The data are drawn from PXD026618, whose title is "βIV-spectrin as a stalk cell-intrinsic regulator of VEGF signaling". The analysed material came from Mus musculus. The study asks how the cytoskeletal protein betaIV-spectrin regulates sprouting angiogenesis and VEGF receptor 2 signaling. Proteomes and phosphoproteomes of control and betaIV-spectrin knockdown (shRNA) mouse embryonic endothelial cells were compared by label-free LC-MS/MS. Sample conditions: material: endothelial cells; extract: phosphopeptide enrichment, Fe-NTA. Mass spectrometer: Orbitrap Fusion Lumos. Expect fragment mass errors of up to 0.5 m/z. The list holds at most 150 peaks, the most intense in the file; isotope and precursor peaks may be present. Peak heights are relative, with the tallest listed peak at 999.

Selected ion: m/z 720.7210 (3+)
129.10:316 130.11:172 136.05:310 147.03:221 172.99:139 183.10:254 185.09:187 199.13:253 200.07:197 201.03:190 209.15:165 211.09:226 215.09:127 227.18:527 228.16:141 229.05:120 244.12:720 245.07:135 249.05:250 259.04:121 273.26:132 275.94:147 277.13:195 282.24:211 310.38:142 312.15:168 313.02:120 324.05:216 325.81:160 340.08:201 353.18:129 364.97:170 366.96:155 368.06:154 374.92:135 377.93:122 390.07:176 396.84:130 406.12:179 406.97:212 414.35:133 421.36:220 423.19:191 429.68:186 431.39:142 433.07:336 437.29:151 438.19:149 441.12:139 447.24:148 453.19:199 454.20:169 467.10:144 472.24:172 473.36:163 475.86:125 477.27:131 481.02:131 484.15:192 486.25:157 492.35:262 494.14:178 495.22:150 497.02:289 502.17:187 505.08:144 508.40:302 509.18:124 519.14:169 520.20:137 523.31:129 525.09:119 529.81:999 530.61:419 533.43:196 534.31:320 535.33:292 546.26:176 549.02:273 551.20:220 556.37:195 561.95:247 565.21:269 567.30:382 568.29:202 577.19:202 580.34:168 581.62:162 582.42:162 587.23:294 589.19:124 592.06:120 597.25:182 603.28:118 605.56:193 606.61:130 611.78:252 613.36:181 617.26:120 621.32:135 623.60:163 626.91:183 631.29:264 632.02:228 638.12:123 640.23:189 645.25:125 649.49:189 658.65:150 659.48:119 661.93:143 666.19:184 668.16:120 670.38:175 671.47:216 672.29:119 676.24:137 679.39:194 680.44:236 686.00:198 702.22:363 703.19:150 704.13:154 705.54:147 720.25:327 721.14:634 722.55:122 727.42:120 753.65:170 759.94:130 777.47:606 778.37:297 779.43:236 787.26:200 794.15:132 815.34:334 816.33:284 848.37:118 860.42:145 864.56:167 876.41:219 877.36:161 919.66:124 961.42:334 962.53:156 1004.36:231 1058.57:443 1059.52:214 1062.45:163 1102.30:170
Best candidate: KQS[Phospho]PGAQVPEPPSPLPLLPK
Probability correct: 99%
Modifications: phosphorylation on S3
Calculated monoisotopic mass: 2159.1392 Da
Error: +0.9 ppm
Backbone bonds with an ion: 9 of 19
Species: Mus musculus
Measured neutral mass: 2159.141 Da
Order taken from the database: K1-V8, P9-E10, P16-L18
Ions assigned: 129.10: b2²⁺ or y1-H2O, 147.03: y1, 244.12: y2, 406.12: b3-H2O, 423.19: b4-H3PO4, 529.81: y10²⁺, 551.20: b6-H3PO4 or b11-H3PO4²⁺, 567.30: y5, 680.44: y6, 777.47: y7, 864.56: y8, 876.41: b8, 961.42: y9, 962.53: y9 isotope, 1058.57: y10, 1059.52: y10 isotope